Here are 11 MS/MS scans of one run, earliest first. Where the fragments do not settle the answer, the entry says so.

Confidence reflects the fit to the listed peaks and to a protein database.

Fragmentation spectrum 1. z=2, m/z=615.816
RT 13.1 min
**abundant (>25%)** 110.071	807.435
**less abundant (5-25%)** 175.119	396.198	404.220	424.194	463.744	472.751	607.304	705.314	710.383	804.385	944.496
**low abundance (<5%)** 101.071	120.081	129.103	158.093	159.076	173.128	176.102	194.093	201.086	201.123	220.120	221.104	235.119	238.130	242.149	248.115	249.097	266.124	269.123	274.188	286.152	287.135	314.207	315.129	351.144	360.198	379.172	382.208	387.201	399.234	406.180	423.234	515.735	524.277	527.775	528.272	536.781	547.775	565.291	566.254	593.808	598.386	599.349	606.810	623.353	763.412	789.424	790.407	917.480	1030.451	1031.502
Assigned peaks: 175.119 y1 +R, 423.234 y3 +TF, 524.277 y4 +T, 623.353 y5 +V, 710.383 y6 +S, 807.435 y7 +P, 404.220 y7 2+, 944.496 y8 +H, 472.751 y8 2+, 536.781 y9 2+ +Q, 565.291 y10 2+ +G, 159.076 b2 +TG, 287.135 b3 +Q, 424.194 b4 +H, 158.093 y1-NH3, 789.424 y7-H2O, 790.407 y7-NH3, 463.744 y8-H2O 2+, 527.775 y9-H2O 2+, 528.272 y9-NH3 2+, 269.123 b3-H2O, 406.180 b4-H2O, 396.198 a4, 606.810 p-H2O 2+, 607.304 p-NH3 2+, 173.128 internal-VT-CO, 201.123 internal-VT, 235.119 internal-HP, 238.130 internal-QH-CO, 266.124 internal-QH, 101.071 Q immonium, 110.071 H immonium, 120.081 F immonium
Ranking:
* TGQHPSVTTFR: 0.99
Mods: none
Chemical formula: C53H83N17O17
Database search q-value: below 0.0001
Neutral mass: 1229.617 Da
Order not shown by the fragments: T9-F10
Further peaks fit a co-eluting peptide: AENIVTEDGQR, 2+, precursor 616.30. Ions: 201.086 b2, 315.129 b3, 360.198 y3, 705.314 y6, 804.385 y7

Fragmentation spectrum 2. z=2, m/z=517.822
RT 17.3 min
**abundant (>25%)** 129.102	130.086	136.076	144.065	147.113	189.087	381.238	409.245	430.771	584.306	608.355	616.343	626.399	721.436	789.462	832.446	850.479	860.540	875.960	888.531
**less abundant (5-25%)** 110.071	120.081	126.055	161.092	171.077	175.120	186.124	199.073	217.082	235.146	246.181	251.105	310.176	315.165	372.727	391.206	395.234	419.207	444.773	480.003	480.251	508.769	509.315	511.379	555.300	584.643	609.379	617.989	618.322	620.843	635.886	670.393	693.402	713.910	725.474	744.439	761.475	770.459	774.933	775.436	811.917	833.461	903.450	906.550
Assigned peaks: 147.113 y1 +K, 246.181 y2 +V, 409.245 y3 +Y, 626.399 b5, 789.462 b6 +Y, 395.234 b6 2+, 888.531 b7 +V, 444.773 b7 2+, 129.102 y1-H2O, 130.086 y1-NH3, 310.176 y5-H2O 2+, 860.540 a7, 136.076 Y immonium
Ranking:
* RKLLDYVK: 0.98
Mods: none
Chemical formula: C48H83N13O12
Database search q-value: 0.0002
Neutral mass: 1033.629 Da
Order not shown by the fragments: R1-D5

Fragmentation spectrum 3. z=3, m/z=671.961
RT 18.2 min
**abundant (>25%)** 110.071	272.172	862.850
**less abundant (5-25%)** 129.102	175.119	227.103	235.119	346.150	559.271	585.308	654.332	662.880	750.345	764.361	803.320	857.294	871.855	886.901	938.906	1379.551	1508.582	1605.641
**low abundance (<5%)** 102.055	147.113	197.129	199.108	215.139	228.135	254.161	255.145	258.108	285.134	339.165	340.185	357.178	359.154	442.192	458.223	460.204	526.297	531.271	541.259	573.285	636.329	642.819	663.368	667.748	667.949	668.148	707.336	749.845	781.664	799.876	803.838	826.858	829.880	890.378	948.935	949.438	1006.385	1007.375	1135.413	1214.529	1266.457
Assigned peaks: 175.119 y1 +R, 272.172 y2 +P, 890.378 y14 2+, 938.906 y15 2+ +P, 235.119 b2 +HP, 871.855 b14 2+, 254.161 y2-H2O, 255.145 y2-NH3, 346.150 b3-H2O, 862.850 b14-H2O 2+, 199.108 internal-PE-CO, 227.103 internal-PE, 340.185 internal-PEI, 102.055 E immonium, 110.071 H immonium
Ranking:
* HPEIMEMRDETEEDPR: 0.90
Mods: none
Chemical formula: C81H128N24O32S2
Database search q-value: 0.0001
Neutral mass: 2012.861 Da
Order not shown by the fragments: E3-D14

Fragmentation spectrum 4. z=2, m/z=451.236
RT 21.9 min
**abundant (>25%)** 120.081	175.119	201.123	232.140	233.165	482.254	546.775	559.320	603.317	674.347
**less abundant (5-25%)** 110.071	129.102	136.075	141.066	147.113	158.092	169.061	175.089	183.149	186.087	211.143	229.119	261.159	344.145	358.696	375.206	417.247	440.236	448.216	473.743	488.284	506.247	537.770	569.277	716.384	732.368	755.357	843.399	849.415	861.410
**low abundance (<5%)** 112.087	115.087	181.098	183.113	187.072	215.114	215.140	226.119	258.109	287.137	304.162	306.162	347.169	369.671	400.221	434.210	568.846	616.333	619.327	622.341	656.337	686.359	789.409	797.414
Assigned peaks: 147.113 y1 +K, 375.206 y3 +PM, 506.247 y4 +M, 619.327 y5 +L, 716.384 y6 +P, 358.696 y6 2+, 186.087 b2 +AN, 755.357 b7, 129.102 y1-H2O, 169.061 b2-NH3, 158.092 a2
Ranking:
* ANPLMPMK: 0.90
Mods: none
Chemical formula: C39H68N10O10S2
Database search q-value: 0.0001
Neutral mass: 900.457 Da
Order not shown by the fragments: A1-N2, P6-M7

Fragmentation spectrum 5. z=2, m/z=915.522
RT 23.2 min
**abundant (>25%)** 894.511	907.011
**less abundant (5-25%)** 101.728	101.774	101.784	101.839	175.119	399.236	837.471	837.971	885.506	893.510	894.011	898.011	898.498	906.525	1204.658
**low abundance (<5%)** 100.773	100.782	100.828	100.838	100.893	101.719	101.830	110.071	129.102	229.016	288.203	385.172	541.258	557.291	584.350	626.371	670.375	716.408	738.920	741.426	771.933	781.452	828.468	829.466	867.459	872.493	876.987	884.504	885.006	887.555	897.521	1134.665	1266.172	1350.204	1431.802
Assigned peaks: 175.119 y1 +R, 288.203 y2 +L, 1204.658 y12, 1431.802 y14 +AR, 716.408 y14 2+, 837.471 y16 2+ +IE, 399.236 b3 +RIE, 626.371 b5 +AR, 771.933 b15 2+, 828.468 b16 2+ +L, 906.525 p-H2O 2+, 907.011 p-NH3 2+, 837.971 y16 2+ isotope
Ranking:
* RIEARPTAAALYGTALR: 0.90
Mods: none
Chemical formula: C80H136N26O23
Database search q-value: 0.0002
Neutral mass: 1829.029 Da
Order not shown by the fragments: I2-E3, A4-R5, P6-A15

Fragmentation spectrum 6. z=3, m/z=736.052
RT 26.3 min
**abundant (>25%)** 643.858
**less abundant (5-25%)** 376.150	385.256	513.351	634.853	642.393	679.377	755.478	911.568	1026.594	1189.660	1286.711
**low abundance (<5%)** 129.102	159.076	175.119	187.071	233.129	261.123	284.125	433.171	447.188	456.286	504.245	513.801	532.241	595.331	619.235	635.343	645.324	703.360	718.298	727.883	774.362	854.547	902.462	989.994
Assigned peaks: 989.994 y17 2+, 129.102 y1-H2O
Ranking:
* VKSEMKEASDRILELSQDK: 0.60
Neutral mass: 2205.134 Da
Further peaks fit a co-eluting peptide: DAPYDGVLEKPLR, 2+, precursor 736.89. Ions: 175.119 y1, 187.071 b2, 284.125 b3, 385.256 y3, 447.188 b4, 513.351 y4, 619.235 b6, 642.393 y5, 755.478 y6, 854.547 y7, 911.568 y8, 1026.594 y9, 1189.660 y10, 1286.711 y11

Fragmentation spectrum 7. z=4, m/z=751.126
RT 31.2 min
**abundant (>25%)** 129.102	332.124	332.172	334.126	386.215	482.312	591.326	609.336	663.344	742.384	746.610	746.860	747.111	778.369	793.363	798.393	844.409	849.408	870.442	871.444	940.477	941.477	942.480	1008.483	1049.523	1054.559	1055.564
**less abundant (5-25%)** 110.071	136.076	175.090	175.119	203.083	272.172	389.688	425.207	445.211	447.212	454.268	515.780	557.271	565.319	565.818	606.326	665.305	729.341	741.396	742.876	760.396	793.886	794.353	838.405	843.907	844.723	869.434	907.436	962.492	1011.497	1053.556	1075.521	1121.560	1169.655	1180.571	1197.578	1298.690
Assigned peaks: 175.119 y1 +R, 606.326 y5, 663.344 y6 +G, 332.172 y6 2+, 778.369 y7 +D, 389.688 y7 2+, 849.408 y8 +A, 425.207 y8 2+, 962.492 y9 +L, 1049.523 y10 +S, 1180.571 y11 +M, 729.341 y13 2+ +NY, 843.907 y15 2+ +TK, 798.393 y21 3+, 609.336 b5, 454.268 b4-H2O, 591.326 b5-H2O, 557.271 b9-H2O 2+, 1011.497 b17-H2O 2+, 746.860 p-NH3 4+, 110.071 H immonium, 136.076 Y immonium, 747.111 p-NH3 4+ isotope, 844.409 y15 2+ isotope
Ranking:
* ETKIHPFYDALTKNYMSLADGSEKSR: 0.90
Mods: none
Chemical formula: C132H205N35O43S
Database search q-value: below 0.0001
Neutral mass: 3000.475 Da
Order not shown by the fragments: E1-H5, P6-L11, T12-K13, N14-Y15, S22-S25

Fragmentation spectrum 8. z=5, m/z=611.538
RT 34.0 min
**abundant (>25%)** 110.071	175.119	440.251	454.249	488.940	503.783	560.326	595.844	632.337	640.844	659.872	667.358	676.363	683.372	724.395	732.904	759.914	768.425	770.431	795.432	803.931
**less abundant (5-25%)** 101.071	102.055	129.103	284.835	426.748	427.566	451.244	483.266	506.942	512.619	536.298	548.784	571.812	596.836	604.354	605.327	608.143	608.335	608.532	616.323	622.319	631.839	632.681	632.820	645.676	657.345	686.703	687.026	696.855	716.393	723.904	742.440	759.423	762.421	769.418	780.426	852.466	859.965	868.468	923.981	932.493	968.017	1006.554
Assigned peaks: 175.119 y1 +R, 426.748 y6 2+, 284.835 y6 3+, 548.784 y8 2+ +ED, 605.327 y9 2+ +L, 640.844 y10 2+ +A, 427.566 y10 3+, 676.363 y11 2+ +A, 451.244 y11 3+, 732.904 y12 2+ +L, 488.940 y12 3+, 768.425 y13 2+ +A, 512.619 y13 3+, 536.298 y14 3+ +A, 868.468 y15 2+ +E, 932.493 y16 2+ +Q, 968.017 y17 2+ +A, 645.676 y17 3+, 683.372 y18 3+ +L, 716.393 y19 3+ +V, 657.345 b6, 770.431 b7 +L, 454.249 b8 2+ +H, 1006.554 b9 +V, 503.783 b9 2+, 560.326 b10 2+ +L, 595.844 b11 2+ +A, 659.872 b12 2+ +Q, 440.251 b12 3+, 724.395 b13 2+ +E, 483.266 b13 3+, 759.914 b14 2+ +A, 506.942 b14 3+, 795.432 b15 2+ +A, 631.839 y10-H2O 2+, 632.337 y10-NH3 2+, 667.358 y11-H2O 2+, 723.904 y12-H2O 2+, 759.423 y13-H2O 2+, 923.981 y16-NH3 2+, 742.440 a7, 101.071 Q immonium, 102.055 E immonium, 110.071 H immonium
Ranking:
* ARAPFNLHVLAQEAALAALEDREHVRR: 0.99
Mods: none
Chemical formula: C133H217N45O38
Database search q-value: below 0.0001
Neutral mass: 3052.654 Da
Order not shown by the fragments: A1-N6, E20-D21, R22-R26

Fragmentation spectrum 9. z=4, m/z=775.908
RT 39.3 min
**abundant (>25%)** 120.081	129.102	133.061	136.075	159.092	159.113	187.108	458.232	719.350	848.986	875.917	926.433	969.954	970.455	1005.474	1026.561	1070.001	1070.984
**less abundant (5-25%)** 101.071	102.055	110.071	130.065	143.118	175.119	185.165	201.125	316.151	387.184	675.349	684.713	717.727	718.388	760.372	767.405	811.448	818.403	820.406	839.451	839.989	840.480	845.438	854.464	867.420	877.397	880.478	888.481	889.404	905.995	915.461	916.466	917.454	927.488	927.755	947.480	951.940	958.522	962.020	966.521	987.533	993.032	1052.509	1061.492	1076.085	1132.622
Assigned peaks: 133.061 y1 +N, 927.488 b8, 848.986 b16 2+, 962.020 b18 2+ +PE, 1026.561 b19 2+ +E, 684.713 b19 3+, 1076.085 b20 2+ +V, 717.727 b20 3+, 1132.622 b21 2+ +L, 966.521 b27 3+, 839.989 b16-H2O 2+, 840.480 b16-NH3 2+, 102.055 E immonium
Ranking:
* TLREDGVRKVLAGLTSPEEVLNVTM[+15.9949]GDAN: 0.90
Mods: oxidation on M25
Chemical formula: C130H222N38O47S
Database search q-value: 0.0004
Neutral mass: 3099.603 Da
Order not shown by the fragments: T1-R8, K9-S16, P17-E18, N22-D27

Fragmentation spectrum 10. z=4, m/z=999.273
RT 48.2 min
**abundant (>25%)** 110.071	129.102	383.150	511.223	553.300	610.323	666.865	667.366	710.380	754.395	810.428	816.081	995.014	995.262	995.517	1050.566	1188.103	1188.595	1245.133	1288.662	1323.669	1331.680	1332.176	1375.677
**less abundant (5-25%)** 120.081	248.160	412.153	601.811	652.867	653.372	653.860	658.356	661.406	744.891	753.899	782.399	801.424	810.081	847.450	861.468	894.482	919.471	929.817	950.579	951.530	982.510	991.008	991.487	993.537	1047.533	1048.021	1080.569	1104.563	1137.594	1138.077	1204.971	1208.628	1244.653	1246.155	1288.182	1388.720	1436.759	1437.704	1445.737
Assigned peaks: 248.160 y2 +TK, 993.537 y8, 1050.566 y9 +G, 1208.628 y11 +SA, 1323.669 y12 +D, 1436.759 y13 +L, 894.482 y16 2+ +HTL, 1188.103 y21 2+, 1244.653 y22 2+ +L, 1331.680 y24 2+ +SS, 383.150 b3 +MNH, 553.300 b9 2+, 610.323 b10 2+ +N, 666.865 b11 2+ +I, 710.380 b12 2+ +S, 753.899 b13 2+ +S, 810.428 b14 2+ +L, 1047.533 b18 2+, 129.102 y1-H2O, 1104.563 y10-NH3, 601.811 b10-NH3 2+, 658.356 b11-NH3 2+, 744.891 b13-H2O 2+, 801.424 b14-H2O 2+, 995.014 p-NH3 4+, 110.071 H immonium, 120.081 F immonium, 667.366 b11 2+ isotope, 754.395 b13 2+ isotope, 995.262 p-NH3 4+ isotope, 995.517 p-NH3 4+ 2nd isotope, 1188.595 y21 2+ isotope, 1332.176 y24 2+ isotope
Ranking:
* MNHPRKDLLNISSLTDEEIHTLLDSAGPMKELFTK: 0.90
Mods: none
Chemical formula: C174H285N47O56S2
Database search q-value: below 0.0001
Neutral mass: 3993.063 Da
Order not shown by the fragments: M1-H3, P4-L9, T15-E18, H20-L22, S25-A26, P28-F33, T34-K35

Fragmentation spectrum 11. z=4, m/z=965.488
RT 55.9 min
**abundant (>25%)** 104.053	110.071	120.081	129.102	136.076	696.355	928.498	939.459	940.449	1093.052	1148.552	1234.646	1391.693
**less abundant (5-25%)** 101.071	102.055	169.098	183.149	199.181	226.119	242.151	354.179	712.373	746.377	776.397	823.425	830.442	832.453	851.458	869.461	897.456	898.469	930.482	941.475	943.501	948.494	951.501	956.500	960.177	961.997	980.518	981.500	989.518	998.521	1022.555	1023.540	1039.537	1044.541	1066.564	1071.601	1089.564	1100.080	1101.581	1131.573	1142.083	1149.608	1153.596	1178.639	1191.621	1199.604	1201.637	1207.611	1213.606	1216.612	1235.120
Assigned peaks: 776.397 y7, 939.459 y8 +Y, 1391.693 y13, 696.355 y13 2+, 998.521 b17 2+, 1142.083 b20 2+ +MGV, 823.425 b22 3+ +NA, 898.469 b25 3+ +PAG, 129.102 y1-H2O, 989.518 b17-H2O 2+, 226.119 internal-PAG, 354.179 internal-NAPA, 101.071 Q immonium, 102.055 E immonium, 104.053 M immonium, 120.081 F immonium, 136.076 Y immonium
Ranking:
* KVLTDMESLIRQFMTTTMGVNAPAGQVYFAAENPK: 0.60
Neutral mass: 3857.923 Da

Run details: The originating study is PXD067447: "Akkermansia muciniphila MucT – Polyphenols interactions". Sample: Akkermansia muciniphila ATCC BAA-835. Sample details: strain: MucT (ATCC BAA-835); material: cells; medium: basal medium; treatment: vehicle control; time: 12 h. Digestion protease: trypsin. Peptides were fragmented with HCD and the spectra were recorded on Orbitrap Exploris 480.